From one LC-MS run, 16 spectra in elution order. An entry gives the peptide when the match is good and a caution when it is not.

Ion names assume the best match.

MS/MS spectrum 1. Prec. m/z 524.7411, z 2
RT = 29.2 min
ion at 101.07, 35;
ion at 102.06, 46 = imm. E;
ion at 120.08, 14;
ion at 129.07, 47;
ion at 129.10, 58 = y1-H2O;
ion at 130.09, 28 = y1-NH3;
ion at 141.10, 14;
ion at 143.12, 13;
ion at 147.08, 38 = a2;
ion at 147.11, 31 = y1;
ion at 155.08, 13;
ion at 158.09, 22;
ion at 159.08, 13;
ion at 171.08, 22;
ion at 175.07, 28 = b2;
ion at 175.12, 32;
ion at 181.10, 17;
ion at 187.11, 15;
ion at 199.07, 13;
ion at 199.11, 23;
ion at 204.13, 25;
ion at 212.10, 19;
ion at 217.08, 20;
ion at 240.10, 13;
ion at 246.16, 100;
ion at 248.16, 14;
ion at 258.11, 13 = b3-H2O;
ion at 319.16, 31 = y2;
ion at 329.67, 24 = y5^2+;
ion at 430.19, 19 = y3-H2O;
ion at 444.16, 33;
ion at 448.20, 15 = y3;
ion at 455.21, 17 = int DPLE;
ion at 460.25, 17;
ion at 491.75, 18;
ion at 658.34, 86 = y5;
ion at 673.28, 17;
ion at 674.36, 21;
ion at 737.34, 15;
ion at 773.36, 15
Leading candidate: SSTDPLED(+57.02)K
Confidence in the match: 70%

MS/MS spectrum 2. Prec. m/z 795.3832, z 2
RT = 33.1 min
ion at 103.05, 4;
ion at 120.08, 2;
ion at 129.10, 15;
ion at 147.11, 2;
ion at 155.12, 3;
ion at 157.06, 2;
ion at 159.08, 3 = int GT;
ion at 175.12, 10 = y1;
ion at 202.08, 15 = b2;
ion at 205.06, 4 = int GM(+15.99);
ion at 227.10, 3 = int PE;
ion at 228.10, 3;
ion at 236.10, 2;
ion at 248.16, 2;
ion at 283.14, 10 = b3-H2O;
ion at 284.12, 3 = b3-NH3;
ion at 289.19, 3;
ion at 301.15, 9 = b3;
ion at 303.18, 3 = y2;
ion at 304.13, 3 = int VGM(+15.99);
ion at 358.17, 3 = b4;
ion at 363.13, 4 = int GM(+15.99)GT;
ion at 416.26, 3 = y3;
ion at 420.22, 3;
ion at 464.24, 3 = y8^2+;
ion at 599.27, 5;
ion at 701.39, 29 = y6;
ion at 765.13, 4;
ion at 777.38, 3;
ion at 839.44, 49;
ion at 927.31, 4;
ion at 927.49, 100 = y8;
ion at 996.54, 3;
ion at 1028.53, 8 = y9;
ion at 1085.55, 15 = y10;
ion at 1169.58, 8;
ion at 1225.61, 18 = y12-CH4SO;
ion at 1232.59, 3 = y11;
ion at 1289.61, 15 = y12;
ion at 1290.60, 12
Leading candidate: NSVGM(+15.99)GTPEP(+15.99)ATLQR
Confidence in the match: 70%

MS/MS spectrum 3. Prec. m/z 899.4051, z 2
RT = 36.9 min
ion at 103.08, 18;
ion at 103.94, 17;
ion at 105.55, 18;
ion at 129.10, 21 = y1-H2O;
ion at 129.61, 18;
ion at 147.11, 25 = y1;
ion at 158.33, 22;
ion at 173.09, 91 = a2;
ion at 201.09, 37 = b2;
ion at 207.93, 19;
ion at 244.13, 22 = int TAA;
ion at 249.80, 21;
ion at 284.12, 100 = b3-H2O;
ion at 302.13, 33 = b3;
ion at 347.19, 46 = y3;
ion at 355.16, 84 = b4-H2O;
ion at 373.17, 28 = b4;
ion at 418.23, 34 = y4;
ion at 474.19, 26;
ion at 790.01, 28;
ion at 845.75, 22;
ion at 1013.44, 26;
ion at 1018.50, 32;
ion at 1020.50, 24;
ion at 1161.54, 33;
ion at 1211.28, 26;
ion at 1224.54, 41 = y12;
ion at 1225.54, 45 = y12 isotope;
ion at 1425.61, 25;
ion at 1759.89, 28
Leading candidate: AETAAQGM(+15.99)ADDSTLAAEK via the M+2 peak
Confidence in the match: 90%
Order not shown by the fragments: A1-E2, A5-Q6, G7-L14, A16-E17

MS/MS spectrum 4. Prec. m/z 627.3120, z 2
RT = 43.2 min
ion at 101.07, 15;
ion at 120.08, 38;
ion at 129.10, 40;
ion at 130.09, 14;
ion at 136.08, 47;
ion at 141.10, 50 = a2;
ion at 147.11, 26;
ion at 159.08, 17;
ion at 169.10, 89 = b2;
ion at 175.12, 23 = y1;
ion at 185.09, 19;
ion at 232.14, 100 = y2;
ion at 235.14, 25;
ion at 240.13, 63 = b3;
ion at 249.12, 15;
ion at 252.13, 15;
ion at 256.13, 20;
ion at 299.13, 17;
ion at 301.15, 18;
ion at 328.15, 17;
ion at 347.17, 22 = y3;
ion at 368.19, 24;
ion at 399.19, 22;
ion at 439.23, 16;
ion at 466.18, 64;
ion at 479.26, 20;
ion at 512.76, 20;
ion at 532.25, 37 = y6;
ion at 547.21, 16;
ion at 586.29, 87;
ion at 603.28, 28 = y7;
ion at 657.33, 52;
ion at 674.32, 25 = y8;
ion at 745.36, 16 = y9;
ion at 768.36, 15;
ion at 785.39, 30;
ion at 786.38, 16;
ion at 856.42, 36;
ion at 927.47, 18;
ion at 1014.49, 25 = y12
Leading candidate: PAAPATAAAGGADGR
Confidence in the match: 99%
Order not shown by the fragments: P1-A2, P4-T6, G10-A12

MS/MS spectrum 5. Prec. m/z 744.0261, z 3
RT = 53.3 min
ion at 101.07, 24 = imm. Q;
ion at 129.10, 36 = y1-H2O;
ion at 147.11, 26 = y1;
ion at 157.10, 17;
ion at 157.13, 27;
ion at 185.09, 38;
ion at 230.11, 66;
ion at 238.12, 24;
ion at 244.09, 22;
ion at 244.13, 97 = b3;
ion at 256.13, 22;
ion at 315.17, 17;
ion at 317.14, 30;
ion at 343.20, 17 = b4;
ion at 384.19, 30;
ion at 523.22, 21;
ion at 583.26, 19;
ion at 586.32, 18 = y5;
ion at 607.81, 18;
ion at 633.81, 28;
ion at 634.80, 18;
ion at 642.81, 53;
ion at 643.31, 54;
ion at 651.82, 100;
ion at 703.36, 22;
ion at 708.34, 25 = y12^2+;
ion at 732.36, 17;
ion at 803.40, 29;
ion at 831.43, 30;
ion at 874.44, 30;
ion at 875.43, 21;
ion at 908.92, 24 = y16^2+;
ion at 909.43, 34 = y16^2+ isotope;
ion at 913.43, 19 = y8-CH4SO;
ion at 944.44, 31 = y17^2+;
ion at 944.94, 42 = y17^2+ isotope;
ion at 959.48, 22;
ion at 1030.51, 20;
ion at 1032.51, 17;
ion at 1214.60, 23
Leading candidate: SGVVAGQDTPVNKDEM(+15.99)PDNLK
Confidence in the match: 90%
Order not shown by the fragments: S1-V3, G6-T9, P10-M16, P17-L20

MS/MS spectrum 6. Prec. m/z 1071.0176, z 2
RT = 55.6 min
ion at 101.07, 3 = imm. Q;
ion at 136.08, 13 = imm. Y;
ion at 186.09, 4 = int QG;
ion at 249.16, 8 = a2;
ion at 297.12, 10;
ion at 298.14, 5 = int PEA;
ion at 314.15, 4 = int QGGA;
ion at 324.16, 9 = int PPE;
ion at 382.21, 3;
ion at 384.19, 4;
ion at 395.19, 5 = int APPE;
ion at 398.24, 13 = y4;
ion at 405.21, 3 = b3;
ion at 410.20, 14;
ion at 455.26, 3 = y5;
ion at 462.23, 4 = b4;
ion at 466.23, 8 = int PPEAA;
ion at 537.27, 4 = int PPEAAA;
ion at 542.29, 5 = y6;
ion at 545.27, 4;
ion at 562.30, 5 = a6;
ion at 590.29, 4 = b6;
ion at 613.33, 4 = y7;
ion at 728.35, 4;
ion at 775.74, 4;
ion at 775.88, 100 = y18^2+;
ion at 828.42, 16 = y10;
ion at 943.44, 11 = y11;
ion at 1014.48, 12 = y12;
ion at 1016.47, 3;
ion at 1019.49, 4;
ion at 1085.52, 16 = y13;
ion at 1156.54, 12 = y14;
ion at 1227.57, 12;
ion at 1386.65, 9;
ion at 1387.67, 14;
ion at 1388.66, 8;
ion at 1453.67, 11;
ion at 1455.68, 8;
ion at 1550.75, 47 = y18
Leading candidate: LYQGGAPPEAAAADSGAASGPGPK via the M+1 peak
Confidence in the match: 99%
Order not shown by the fragments: L1-Q3, G5-A6, P7-A10, S15-A17, P21-K24

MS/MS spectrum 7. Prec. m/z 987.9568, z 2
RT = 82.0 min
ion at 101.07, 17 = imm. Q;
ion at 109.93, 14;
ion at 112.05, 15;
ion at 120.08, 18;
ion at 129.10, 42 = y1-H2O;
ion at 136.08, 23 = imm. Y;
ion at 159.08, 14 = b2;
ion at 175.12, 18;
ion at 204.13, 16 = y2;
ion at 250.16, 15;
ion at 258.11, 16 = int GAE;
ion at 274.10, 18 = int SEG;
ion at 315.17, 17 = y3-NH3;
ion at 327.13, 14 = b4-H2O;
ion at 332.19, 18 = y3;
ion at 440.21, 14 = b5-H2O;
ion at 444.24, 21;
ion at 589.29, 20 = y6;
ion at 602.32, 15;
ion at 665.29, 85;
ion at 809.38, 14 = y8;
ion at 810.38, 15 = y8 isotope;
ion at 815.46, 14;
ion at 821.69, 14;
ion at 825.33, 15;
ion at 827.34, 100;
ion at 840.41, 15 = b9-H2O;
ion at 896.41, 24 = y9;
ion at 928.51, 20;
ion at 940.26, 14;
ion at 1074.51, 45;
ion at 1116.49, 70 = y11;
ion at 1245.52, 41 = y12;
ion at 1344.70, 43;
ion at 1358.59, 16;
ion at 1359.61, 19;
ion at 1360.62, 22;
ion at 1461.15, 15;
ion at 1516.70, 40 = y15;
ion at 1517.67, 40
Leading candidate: ASEGLGTLEGYSGYGAEQGK via the M+1 peak
Confidence in the match: 90%
Order not shown by the fragments: A1-S2, E3-L5, G6-L8, G10-Y11, G13-Y14, G15-E17, G19-K20

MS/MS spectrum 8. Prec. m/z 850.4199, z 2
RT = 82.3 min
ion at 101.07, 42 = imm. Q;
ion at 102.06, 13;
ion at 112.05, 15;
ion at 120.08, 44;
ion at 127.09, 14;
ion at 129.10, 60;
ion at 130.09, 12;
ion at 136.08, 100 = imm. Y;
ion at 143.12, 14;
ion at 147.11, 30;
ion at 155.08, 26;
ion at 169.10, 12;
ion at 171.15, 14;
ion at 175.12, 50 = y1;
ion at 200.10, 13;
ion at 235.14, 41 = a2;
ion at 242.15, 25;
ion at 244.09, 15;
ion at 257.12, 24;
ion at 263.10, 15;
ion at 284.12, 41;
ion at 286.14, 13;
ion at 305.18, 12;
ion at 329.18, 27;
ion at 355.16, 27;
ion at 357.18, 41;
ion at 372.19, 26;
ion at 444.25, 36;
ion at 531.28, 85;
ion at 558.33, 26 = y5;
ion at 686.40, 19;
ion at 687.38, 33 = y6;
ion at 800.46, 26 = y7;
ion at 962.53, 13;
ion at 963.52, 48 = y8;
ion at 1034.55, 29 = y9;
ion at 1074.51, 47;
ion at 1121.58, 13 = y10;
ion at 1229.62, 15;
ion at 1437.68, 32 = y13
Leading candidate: VYSDNSAYLQ(+0.98)AQLAR
Confidence in the match: 95%
Order not shown by the fragments: V1-Y2, S3-N5, A11-A14

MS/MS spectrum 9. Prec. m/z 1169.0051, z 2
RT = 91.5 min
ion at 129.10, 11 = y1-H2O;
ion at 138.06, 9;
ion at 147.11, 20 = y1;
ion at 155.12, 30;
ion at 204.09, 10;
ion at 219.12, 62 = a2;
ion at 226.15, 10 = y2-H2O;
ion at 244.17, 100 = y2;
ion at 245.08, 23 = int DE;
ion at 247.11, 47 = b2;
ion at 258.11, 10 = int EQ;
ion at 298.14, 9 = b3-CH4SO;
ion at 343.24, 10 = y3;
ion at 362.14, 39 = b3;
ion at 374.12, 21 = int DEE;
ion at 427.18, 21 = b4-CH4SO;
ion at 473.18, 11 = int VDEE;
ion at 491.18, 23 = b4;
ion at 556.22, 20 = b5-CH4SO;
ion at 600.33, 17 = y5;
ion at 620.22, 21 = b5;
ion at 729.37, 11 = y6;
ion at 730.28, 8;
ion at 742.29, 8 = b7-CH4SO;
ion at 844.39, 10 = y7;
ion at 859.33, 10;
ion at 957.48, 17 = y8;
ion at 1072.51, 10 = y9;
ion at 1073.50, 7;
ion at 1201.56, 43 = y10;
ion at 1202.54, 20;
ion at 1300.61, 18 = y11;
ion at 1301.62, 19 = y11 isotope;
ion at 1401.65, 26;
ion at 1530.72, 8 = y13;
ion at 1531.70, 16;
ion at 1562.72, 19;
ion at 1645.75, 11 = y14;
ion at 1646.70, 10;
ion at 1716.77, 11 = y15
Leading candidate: M(+15.99)VDEEADETVEDLDEQEVPK via the M+1 peak
Confidence in the match: 99%
Order not shown by the fragments: M1-V2, E8-T9, Q16-E17

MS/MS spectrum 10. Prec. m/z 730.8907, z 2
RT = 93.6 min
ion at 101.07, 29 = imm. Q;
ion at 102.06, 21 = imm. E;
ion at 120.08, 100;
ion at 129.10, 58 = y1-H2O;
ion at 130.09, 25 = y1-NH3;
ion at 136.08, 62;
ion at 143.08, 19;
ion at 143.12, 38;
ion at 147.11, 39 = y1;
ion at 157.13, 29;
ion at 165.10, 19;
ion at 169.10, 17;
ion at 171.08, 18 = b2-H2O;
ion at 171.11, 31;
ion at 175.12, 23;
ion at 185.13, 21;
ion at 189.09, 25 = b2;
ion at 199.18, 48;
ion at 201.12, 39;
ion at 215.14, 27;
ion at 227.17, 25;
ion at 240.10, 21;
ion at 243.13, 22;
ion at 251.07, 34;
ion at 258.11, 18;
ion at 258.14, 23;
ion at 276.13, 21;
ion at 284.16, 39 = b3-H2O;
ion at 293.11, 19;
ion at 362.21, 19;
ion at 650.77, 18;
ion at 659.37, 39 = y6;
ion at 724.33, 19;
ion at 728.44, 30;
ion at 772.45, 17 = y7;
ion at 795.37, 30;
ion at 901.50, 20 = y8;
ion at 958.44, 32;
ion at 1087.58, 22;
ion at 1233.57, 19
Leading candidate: STLEQEIGLNDIK via the M+1 peak
Confidence in the match: 90%
Order not shown by the fragments: S1-T2, L3-Q5, G8-I12

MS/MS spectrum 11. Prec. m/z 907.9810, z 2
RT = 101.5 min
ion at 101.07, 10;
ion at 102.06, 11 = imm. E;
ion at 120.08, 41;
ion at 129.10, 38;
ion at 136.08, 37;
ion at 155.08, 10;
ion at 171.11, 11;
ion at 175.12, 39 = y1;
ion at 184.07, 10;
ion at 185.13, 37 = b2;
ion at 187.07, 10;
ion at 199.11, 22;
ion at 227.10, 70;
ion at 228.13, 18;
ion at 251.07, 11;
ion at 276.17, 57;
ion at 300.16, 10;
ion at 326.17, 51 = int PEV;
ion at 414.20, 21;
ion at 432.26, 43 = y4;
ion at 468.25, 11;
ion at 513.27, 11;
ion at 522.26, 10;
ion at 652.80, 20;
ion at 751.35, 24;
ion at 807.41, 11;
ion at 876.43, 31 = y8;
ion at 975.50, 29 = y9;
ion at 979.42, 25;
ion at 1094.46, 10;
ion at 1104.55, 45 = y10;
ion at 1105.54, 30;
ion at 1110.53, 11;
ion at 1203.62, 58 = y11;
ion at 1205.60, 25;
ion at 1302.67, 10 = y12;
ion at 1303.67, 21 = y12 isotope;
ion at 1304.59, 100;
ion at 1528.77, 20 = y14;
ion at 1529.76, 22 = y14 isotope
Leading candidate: IATPEVVEVESLDGTVR via the M+1 peak
Confidence in the match: 99%
Order not shown by the fragments: I1-A2, P4-E5, E10-D13, G14-V16

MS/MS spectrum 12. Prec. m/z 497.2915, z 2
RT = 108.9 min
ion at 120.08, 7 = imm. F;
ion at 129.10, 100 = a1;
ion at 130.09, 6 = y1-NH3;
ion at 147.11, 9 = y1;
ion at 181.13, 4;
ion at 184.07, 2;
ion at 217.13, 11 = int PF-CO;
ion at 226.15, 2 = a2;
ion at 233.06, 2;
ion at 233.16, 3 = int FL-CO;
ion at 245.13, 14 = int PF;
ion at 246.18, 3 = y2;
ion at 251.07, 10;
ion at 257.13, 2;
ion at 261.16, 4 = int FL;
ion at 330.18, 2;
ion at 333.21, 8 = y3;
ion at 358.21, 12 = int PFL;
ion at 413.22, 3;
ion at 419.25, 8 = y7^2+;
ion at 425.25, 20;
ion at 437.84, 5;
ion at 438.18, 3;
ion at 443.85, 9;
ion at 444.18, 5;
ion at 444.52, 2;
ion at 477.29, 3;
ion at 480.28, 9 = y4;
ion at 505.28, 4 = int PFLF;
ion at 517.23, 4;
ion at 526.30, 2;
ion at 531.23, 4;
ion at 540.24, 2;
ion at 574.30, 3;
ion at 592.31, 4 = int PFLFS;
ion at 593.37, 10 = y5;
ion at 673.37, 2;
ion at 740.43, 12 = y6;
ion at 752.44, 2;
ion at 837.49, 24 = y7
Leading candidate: (+57.02)-VPFLFSVK
Confidence in the match: 90%
Order not shown by the fragments: none

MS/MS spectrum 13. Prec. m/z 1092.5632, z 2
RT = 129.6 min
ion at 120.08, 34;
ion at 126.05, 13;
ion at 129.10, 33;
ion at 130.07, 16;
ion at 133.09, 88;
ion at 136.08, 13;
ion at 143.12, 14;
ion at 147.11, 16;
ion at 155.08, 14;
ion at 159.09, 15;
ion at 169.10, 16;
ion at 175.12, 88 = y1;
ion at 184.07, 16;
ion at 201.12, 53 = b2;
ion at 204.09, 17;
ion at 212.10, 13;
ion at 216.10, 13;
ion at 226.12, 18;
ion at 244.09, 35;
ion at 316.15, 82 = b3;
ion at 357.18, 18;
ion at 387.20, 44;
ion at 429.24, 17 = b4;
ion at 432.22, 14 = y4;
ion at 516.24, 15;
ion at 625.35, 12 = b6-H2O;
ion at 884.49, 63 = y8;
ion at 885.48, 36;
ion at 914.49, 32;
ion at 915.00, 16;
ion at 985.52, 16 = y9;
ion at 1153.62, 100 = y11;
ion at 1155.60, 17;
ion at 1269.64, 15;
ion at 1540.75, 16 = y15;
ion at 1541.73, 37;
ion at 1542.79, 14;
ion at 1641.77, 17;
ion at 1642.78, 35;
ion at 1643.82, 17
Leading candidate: SLDLLTGTNDPATPELLAADR via the M+1 peak
Confidence in the match: 55%
Alternatives: SLDLLTGTN(+0.98)DPATPELLAADR 30%
The 1 Da shift has two readings: isotope or deamidation.

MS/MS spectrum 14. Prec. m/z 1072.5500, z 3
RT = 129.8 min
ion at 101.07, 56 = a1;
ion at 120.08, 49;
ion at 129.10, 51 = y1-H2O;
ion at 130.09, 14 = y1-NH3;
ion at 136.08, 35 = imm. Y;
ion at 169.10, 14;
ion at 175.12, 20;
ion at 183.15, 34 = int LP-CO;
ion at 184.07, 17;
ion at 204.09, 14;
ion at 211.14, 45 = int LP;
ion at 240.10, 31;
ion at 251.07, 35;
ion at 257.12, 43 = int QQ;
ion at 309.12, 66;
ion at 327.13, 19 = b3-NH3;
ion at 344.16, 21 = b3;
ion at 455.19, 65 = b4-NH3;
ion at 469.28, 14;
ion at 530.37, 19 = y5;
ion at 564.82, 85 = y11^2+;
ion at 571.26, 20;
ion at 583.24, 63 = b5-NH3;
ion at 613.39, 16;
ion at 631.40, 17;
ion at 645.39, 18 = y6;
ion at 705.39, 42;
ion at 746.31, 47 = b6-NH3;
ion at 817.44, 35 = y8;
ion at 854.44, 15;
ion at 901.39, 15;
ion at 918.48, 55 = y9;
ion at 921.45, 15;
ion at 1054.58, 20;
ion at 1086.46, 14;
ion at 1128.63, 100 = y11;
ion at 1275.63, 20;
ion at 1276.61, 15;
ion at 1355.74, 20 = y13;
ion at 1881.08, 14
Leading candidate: QSQQQYQQLMAGLQN(+0.98)INLPLTGDDAAIKK
Confidence in the match: 25%
Alternatives: QSQQQYQQ(+0.98)LMAGLQNINLPLTGDDAAIKK 15%; QSQQQYQ(+0.98)QLMAGLQNINLPLTGDDAAIKK 15%; QSQQQ(+0.98)YQQLMAGLQNINLPLTGDDAAIKK 10%

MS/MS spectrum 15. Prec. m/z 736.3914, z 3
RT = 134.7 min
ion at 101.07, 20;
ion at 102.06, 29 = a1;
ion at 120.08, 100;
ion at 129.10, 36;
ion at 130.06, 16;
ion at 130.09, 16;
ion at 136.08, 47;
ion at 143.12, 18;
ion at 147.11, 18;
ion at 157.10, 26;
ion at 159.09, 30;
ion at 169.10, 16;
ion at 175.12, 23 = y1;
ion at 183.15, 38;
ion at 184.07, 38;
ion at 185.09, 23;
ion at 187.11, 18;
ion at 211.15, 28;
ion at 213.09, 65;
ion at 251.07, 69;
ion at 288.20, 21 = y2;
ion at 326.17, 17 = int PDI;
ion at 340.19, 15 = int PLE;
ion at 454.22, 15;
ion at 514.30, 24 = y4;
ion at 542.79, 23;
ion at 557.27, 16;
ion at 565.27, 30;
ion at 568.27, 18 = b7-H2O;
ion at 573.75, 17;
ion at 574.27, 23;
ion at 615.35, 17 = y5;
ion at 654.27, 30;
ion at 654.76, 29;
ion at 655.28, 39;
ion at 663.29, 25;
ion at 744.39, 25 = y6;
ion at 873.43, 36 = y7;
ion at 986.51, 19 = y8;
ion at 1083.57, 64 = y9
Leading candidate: EAGASGLLVPDIPLEETPEIR via the M+1 peak
Confidence in the match: 90%
Order not shown by the fragments: E1-I12, P18-E19

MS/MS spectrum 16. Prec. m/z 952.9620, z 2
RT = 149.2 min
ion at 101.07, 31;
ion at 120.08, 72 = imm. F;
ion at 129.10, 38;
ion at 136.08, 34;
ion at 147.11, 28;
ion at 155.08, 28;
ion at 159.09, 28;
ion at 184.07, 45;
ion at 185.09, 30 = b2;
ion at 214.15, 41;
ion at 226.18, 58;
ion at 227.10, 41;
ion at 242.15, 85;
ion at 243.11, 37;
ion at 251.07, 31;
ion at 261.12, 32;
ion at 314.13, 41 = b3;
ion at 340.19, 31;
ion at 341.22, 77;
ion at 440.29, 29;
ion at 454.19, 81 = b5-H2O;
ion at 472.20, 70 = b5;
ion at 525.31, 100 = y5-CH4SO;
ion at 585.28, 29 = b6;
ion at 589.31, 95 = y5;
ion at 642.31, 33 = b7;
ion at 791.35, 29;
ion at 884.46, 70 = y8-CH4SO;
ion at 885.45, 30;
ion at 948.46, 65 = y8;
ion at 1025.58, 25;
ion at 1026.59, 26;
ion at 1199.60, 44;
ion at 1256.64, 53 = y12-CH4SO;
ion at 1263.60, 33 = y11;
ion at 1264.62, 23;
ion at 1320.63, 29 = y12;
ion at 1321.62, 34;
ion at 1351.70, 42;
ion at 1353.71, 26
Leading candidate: (+26.02)-TGETGLGPFAPFDPLGM(+15.99)R
Confidence in the match: 40%

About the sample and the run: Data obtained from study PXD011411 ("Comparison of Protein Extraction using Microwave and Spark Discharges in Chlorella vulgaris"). Sample source (organism): Chlorella vulgaris. Recorded for this sample: material: whole cells; treatment: spark discharge; extract: pellet; time: directly processed. The proteins underwent trypsin digestion. Run on Q Exactive, fragmented with HCD.